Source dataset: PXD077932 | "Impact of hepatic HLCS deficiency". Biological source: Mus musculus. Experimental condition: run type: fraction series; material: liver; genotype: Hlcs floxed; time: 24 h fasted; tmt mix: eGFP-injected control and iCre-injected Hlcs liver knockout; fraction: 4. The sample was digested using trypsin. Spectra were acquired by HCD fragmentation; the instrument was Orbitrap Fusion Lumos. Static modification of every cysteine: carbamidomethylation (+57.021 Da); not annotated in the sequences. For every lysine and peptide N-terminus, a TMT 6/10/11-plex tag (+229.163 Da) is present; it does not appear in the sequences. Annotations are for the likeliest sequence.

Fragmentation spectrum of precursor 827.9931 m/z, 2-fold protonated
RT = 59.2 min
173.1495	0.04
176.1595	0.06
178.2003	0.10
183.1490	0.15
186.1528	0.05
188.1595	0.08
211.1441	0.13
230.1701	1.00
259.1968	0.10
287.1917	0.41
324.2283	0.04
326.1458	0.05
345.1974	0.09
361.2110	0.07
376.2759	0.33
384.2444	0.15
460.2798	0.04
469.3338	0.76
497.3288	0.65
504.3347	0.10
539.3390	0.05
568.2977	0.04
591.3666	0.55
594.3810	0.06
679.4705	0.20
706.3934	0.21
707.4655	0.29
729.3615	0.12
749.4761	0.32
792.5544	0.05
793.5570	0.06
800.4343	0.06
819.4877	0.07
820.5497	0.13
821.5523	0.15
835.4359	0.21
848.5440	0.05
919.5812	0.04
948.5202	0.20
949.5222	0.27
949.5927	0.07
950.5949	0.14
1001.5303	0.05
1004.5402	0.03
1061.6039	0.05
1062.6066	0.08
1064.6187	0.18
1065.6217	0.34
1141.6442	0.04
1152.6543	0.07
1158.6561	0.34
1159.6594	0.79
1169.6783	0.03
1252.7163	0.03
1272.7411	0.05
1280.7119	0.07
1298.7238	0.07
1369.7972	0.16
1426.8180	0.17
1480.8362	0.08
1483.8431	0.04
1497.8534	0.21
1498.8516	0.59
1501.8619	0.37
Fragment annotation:
  376.28 y1
  504.33 y2
  591.37 y3
  706.39 y4
  835.44 y5
  948.52 y6
  1061.60 y7
  1158.66 y8
  287.19 b1
  384.24 b2
  497.33 b3
  594.38 b4
  707.47 b5
  820.55 b6
  949.59 b7
  1064.62 b8
  259.20 a1
  469.33 a3
  679.47 a5
  792.55 a6
  183.15 PL-28 internal
  211.14 PL internal
  324.23 LPI internal
  568.30 PIIED internal
  230.17 intact tag
Possible peptides:
1. GPLPIIEDSQK, probability 0.99
Chemical formula: C69[13C]8H129N15[15N]2O22 | Matched intensity: 55% | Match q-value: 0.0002 | Protein match: Cytochrome P450 2C44 (Cyp2c23, E9Q5K4) | Position in protein: 102-112 | Species: Mus musculus | Measured neutral mass: 1653.972 Da | Stretches of unproven order: none